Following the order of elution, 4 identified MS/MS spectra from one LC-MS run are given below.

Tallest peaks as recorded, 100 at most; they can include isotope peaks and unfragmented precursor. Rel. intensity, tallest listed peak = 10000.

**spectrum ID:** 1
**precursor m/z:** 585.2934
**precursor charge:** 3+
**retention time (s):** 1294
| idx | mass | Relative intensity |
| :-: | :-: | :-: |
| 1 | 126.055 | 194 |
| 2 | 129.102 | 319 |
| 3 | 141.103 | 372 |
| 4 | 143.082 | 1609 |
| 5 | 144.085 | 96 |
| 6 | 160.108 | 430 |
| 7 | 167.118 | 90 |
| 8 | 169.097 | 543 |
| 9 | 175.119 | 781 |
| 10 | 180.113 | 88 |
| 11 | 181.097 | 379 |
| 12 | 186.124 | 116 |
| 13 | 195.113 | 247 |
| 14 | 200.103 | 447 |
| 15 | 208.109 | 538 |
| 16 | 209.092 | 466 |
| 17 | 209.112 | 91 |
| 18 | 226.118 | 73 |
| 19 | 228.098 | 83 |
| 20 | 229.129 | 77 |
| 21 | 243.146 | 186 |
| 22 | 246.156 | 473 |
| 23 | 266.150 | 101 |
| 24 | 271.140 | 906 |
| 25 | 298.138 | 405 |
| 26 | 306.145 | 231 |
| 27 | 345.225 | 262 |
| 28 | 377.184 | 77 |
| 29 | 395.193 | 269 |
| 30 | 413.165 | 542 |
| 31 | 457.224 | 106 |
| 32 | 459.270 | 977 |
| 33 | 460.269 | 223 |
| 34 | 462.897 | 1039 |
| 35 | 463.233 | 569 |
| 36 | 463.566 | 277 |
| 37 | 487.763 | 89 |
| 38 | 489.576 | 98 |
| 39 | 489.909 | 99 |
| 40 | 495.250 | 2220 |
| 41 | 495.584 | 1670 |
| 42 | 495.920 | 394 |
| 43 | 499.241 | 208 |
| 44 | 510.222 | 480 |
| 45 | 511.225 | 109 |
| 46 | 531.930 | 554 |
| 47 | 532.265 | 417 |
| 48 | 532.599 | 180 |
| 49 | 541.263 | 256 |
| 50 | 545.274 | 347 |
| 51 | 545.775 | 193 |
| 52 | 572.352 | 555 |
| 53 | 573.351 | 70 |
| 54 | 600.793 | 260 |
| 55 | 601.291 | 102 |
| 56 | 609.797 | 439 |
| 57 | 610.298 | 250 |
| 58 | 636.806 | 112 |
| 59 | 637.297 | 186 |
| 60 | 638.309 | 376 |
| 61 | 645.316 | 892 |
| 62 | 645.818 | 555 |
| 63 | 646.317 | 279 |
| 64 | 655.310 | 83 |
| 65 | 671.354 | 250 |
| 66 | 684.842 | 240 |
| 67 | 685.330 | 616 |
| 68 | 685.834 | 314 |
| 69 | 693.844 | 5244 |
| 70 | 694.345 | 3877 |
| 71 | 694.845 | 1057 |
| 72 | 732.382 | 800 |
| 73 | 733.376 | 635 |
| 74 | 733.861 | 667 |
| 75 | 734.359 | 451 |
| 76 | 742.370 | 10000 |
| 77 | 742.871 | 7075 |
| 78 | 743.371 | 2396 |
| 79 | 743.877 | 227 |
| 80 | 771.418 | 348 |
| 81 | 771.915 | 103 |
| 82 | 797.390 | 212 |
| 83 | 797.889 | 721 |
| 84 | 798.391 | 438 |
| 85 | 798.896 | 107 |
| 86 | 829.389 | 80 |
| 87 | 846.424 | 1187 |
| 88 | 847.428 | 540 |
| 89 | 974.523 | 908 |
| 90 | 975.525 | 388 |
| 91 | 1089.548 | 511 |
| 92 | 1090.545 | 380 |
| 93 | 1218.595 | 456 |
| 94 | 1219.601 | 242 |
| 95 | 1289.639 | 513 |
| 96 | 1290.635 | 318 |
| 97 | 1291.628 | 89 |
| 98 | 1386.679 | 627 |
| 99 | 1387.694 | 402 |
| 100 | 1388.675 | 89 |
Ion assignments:
175.119: y1
246.156: y2
345.225: y3
459.270: y4
572.352: y5
732.382: y6
846.424: y7
974.523: y8
487.763: y8^2
1089.548: y9
545.274: y9^2
1218.595: y10
609.797: y10^2
1289.639: y11
645.316: y11^2
1386.679: y12
693.844: y12^2
742.370: y13^2
495.250: y13^3
143.082: b2
271.140: b3
229.129: y2-17
600.793: y10-18^2
636.806: y11-17^2
684.842: y12-18^2
685.330: y12-17^2
733.861: y13-17^2
797.390: y14-18^2
797.889: y14-17^2
243.146: a3
141.103: internal PA-28
167.118: internal PP-28
169.097: internal PA
195.113: internal PP
200.103: internal AQ
226.118: internal QP
266.150: internal PPA
298.138: internal PAE
395.193: internal PPAE
413.165: internal PAED
510.222: internal PPAED
541.263: internal PAEDK
655.310: internal PAEDKN
144.085: b2+i
460.269: y4+i
495.584: y13^3+i
495.920: y13^3+2i
511.225: internal PPAED+i
545.775: y9^2+i
573.351: y5+i
601.291: y10-18^2+i
610.298: y10^2+i
645.818: y11^2+i
646.317: y11^2+2i
685.834: y12-17^2+i
694.345: y12^2+i
694.845: y12^2+2i
734.359: y13-17^2+i
742.871: y13^2+i
743.371: y13^2+2i
743.877: y13^2+3i
798.391: y14-17^2+i
798.896: y14-17^2+2i
847.428: y7+i
975.525: y8+i
1090.545: y9+i
1219.601: y10+i
1290.635: y11+i
1291.628: y11+2i
Likeliest peptide: AAQPPAEDKNC(+57.02)LNVAR
Confidence: near certain
Runners-up: none
Precursor error: +0.4 ppm | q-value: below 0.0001

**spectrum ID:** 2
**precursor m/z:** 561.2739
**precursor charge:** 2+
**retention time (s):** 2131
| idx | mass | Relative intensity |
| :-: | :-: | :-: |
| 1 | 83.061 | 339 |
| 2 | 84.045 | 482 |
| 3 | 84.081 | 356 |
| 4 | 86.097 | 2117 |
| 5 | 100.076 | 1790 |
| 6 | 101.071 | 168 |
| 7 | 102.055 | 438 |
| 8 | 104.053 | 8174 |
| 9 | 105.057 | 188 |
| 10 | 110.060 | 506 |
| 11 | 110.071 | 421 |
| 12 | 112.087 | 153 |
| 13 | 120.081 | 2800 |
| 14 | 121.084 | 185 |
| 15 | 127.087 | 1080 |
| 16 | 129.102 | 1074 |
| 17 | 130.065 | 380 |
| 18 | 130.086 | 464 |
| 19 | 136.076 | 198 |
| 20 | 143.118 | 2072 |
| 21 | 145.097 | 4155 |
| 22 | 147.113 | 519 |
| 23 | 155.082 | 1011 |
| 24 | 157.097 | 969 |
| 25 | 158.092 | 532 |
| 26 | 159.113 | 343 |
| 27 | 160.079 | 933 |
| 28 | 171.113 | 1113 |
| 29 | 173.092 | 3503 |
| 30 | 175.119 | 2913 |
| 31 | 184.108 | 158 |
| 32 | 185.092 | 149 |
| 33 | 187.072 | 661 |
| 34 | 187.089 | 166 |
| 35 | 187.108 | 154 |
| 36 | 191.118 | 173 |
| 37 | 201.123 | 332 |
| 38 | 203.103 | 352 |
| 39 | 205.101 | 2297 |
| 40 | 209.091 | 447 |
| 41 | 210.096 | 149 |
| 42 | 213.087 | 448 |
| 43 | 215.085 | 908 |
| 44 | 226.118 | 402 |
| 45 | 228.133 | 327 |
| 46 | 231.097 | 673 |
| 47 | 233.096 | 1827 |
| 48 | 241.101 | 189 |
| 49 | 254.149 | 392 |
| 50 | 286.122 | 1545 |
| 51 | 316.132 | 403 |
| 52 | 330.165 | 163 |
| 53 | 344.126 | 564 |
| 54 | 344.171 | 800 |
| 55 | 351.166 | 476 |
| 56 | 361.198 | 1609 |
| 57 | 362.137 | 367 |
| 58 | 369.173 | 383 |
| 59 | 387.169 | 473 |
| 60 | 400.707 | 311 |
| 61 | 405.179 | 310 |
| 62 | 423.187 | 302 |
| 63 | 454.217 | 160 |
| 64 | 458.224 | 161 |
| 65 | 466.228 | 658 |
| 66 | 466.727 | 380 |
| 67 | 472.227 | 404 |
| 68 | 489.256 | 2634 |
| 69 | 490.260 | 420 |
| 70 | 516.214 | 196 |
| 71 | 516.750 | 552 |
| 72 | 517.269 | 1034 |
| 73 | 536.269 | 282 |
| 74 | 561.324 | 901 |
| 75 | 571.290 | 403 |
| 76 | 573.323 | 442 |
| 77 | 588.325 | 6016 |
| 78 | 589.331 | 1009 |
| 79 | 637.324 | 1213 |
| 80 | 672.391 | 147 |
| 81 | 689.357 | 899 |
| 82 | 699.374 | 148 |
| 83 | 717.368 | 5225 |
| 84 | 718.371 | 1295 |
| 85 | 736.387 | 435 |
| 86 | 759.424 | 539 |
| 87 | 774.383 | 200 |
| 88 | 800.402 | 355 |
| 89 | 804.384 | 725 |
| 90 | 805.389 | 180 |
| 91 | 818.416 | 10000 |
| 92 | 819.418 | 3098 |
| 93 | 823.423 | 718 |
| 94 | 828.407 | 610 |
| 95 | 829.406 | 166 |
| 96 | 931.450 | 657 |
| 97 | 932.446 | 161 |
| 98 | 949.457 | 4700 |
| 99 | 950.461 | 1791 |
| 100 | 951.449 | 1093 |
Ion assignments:
175.119: y1
361.198: y2
489.256: y3
588.325: y4
717.368: y5
818.416: y6
949.457: y7
173.092: b2
405.179: b4
158.092: y1-17
344.171: y2-17
472.227: y3-17
800.402: y6-18
400.707: y6-18^2
931.450: y7-18
466.228: y7-18^2
516.750: y8-18^2
155.082: b2-18
286.122: b3-18
387.169: b4-18
516.214: b5-18
145.097: a2
203.103: internal TE-28
205.101: internal TM-28
213.087: internal TE-18
215.085: internal TM-18
228.133: internal VQ
231.097: internal TE
233.096: internal TM
330.165: internal TEV
344.126: internal MTE-18
362.137: internal MTE
458.224: internal TEVQ
84.045: immonium E-18
101.071: immonium Q
102.055: immonium E
104.053: immonium M
112.087: immonium R-17
105.057: immonium M+i
466.727: y7-18^2+i
490.260: y3+i
589.331: y4+i
718.371: y5+i
819.418: y6+i
932.446: y7-18+i
950.461: y7+i
Likeliest peptide: ATMTEVQWR
Confidence: near certain
Runners-up: none
Precursor error: -0.3 ppm | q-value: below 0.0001

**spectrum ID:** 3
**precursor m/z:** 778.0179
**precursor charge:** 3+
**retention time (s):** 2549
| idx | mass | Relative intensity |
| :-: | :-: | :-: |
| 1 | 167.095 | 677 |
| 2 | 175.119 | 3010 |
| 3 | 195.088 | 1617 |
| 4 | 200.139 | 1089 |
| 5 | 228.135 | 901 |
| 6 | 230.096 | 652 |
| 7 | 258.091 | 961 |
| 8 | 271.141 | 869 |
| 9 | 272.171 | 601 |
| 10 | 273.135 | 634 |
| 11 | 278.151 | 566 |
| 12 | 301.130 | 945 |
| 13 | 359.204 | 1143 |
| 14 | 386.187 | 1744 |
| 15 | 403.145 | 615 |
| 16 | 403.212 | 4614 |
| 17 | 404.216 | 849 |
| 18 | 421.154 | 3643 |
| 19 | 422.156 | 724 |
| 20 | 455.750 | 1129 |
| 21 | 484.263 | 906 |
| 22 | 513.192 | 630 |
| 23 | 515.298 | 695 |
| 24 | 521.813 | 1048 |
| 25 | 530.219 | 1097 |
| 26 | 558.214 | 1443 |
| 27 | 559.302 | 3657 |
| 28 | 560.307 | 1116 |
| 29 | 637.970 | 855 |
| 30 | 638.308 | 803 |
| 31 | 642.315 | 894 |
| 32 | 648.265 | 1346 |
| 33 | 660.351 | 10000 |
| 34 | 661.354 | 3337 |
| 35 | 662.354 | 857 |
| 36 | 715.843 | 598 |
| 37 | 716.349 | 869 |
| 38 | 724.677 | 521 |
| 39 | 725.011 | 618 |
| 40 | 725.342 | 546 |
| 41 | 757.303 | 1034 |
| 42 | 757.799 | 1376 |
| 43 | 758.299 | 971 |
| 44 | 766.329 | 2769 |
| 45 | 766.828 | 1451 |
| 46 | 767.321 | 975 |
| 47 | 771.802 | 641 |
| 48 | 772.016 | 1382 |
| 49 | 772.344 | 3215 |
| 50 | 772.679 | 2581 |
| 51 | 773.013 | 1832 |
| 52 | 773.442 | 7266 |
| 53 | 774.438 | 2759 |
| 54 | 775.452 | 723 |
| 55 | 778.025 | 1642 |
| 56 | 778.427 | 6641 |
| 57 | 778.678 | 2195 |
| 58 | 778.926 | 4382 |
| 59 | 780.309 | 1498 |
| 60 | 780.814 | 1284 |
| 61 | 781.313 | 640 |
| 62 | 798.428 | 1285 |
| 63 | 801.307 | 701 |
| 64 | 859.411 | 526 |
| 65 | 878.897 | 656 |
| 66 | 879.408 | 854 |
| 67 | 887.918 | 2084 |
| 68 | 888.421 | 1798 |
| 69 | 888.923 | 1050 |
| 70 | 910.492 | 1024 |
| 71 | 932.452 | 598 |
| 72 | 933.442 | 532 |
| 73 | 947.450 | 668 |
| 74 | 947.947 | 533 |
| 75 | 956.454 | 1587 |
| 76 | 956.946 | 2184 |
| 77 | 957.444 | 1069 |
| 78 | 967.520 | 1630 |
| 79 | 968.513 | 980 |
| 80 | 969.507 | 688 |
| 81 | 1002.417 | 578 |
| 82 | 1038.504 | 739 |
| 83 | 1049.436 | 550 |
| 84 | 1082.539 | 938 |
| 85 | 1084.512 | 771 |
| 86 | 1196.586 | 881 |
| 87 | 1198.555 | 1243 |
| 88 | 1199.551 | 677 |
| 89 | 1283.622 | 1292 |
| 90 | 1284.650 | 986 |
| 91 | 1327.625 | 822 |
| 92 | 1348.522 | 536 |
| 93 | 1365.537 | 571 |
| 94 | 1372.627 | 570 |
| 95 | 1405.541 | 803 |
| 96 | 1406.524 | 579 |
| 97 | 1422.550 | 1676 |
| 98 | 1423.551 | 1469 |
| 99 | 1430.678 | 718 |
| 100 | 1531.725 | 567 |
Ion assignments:
175.119: y1
403.212: y3
559.302: y5
660.351: y6
773.442: y7
910.492: y8
455.750: y8^2
967.520: y9
484.263: y9^2
1082.539: y10
1196.586: y11
1283.622: y12
642.315: y12^2
1430.678: y13
715.843: y13^2
1531.725: y14
859.411: y15^2
887.918: y16^2
956.454: y17^2
637.970: y17^3
724.677: y19^3
258.091: b2
421.154: b3
558.214: b4
801.307: b6
1049.436: b8
1365.537: b11
1422.550: b12
780.309: b13^2
386.187: y3-17
879.408: y16-17^2
947.450: y17-18^2
403.145: b3-18
1348.522: b11-17
1405.541: b12-17
771.802: b13-17^2
230.096: a2
530.219: a4
772.016: prec-18^3
772.344: prec-17^3
167.095: internal HG-28
195.088: internal HG
273.135: internal YH-28
301.130: internal YH
404.216: y3+i
422.156: b3+i
560.307: y5+i
638.308: y17^3+i
661.354: y6+i
662.354: y6+2i
716.349: y13^2+i
725.011: y19^3+i
725.342: y19^3+2i
772.679: prec-17^3+i
773.013: prec-17^3+2i
780.814: b13^2+i
781.313: b13^2+2i
888.421: y16^2+i
888.923: y16^2+2i
947.947: y17-18^2+i
1423.551: b12+i
Likeliest peptide: C(+57.02)PYHGWTFSNDGHLTGVPMR
Confidence: near certain
Runners-up: none
Precursor error: +0.2 ppm | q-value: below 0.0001

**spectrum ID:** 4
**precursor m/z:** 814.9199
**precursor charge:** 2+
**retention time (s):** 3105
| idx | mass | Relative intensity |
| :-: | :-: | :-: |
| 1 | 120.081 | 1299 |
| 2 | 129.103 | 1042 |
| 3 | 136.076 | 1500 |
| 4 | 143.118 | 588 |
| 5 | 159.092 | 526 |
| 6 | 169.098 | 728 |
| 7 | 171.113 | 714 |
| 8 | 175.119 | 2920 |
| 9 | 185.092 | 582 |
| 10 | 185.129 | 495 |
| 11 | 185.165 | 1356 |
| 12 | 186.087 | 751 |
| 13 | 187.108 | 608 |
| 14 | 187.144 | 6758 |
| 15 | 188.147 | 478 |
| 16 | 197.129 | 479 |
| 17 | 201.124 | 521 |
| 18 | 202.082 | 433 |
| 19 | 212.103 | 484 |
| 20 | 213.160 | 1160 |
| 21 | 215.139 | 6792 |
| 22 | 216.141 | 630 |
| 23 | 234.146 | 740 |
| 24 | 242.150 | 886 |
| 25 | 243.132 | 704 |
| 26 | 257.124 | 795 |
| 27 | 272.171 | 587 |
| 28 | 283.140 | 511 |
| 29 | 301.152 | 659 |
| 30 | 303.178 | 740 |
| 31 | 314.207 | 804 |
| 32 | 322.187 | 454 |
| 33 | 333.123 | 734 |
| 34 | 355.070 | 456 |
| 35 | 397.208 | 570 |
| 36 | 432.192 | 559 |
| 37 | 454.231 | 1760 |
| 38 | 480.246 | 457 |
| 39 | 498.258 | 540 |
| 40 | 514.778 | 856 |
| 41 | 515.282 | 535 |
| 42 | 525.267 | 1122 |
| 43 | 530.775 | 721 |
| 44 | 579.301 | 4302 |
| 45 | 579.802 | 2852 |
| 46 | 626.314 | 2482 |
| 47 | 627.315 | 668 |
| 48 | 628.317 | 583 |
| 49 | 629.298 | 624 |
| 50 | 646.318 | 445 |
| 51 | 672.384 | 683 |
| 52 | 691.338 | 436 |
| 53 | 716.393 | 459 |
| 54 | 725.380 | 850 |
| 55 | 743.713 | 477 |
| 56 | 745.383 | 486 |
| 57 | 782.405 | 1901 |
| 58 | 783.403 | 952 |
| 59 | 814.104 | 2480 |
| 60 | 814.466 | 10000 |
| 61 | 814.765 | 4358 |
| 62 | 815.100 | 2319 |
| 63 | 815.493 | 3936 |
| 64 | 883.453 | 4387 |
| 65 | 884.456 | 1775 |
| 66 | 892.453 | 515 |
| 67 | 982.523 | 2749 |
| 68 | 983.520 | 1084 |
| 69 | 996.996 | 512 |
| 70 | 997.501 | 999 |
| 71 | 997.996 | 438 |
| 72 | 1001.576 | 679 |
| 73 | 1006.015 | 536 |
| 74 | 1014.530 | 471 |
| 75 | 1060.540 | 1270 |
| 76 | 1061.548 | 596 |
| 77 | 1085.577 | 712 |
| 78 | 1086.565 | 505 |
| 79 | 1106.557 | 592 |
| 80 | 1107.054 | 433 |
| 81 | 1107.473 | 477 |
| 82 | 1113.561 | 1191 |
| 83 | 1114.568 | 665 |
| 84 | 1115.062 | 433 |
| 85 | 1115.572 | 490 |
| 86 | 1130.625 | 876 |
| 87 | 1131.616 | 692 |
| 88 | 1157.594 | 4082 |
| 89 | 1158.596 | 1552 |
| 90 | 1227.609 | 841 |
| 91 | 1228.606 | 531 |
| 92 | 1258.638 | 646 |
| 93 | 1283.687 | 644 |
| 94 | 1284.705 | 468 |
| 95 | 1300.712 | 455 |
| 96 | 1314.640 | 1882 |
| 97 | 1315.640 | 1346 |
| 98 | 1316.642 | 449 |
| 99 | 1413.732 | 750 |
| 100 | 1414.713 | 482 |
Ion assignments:
175.119: y1
303.178: y2
745.383: y6
892.453: y7
1060.540: y9
530.775: y9^2
1157.594: y10
579.301: y10^2
1258.638: y11
242.150: b3
454.231: b5-18
120.081: immonium F
579.802: y10^2+i
1061.548: y9+i
1158.596: y10+i
Likeliest peptide: GAIETPPAFAEIEQR
Confidence: near certain
Runners-up: none
Precursor error: +2.9 ppm | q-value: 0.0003
Further peaks fit a co-eluting peptide: TLVSNMVTGVTAGYSK (2+), giving b2 215.139, y2 234.146, b3 314.207, y3 397.208, b5 515.282, y5 525.267, y6 626.314, b6 646.318, y7 725.380, y8 782.405, y9 883.453, y10 982.523, y11 1113.561, y12 1227.609, y13 1314.640

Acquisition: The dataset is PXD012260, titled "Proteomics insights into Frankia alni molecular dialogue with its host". Taxonomy: Frankia alni ACN14a. The digestion used trypsin. For these measurements the instrument was Q Exactive.